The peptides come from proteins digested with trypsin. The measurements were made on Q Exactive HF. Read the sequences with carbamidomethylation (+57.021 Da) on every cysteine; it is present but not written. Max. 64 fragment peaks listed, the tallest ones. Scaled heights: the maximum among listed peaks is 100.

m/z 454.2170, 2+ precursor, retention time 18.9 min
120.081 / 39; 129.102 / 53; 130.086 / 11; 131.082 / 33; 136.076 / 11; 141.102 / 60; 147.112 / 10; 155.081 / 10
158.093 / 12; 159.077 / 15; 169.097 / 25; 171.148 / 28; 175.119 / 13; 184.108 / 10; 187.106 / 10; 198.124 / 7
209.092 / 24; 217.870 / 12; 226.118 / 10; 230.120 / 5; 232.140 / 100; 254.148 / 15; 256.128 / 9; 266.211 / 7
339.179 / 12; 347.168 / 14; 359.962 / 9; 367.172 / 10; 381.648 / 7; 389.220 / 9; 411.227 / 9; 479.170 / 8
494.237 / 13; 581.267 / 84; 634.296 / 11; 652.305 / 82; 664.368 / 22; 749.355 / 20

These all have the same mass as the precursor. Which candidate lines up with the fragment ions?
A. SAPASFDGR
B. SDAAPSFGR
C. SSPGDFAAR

A, that is, SAPASFDGR. Count of matched b and y ions: 9 for A, 2 for B and 1 for C.

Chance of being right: 99%
Fragment ions: 175.12 y1, 232.14 y2, 347.17 y3, 494.24 y4, 581.27 y5, 652.31 y6, 749.36 y7, 159.08 b2, 256.13 b3, 158.09 y1-NH3, 634.30 y6-H2O, 131.08 a2, 141.10 int. AP-CO, 169.10 int. AP, 120.08 F immonium